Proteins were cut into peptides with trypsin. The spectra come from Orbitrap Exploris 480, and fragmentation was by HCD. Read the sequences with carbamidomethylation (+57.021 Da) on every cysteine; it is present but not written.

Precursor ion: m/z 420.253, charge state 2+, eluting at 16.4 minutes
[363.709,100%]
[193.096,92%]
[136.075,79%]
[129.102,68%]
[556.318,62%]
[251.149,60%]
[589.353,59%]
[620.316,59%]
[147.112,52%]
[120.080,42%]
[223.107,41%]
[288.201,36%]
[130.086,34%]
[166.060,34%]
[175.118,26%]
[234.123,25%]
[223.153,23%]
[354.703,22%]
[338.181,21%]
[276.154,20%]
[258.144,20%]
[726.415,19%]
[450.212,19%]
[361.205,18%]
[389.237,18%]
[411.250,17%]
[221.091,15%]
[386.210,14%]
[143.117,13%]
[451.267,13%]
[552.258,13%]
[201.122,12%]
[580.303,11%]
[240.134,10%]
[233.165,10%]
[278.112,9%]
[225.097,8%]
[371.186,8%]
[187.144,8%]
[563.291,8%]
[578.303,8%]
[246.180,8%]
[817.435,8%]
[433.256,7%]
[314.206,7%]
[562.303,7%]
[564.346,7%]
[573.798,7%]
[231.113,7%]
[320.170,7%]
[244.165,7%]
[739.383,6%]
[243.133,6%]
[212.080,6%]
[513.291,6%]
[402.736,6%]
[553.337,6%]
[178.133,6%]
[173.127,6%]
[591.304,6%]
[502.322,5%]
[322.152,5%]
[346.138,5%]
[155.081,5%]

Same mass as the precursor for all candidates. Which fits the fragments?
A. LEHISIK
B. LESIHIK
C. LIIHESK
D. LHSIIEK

(D)
Compare the matched b and y ions: 5 for A, 5 for B, 3 for C and 11 for D.

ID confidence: 0.99
Fragment matches:
147.11	y1
276.15	y2
389.24	y3
502.32	y4
589.35	y5
726.42	y6
363.71	y6^2
251.15	b2
338.18	b3
451.27	b4
564.35	b5
129.10	y1-18
130.09	y1-17
258.14	y2-18
354.70	y6-18^2
320.17	b3-18
433.26	b4-18
223.15	a2
411.25	precursor-18^2
314.21	int. SII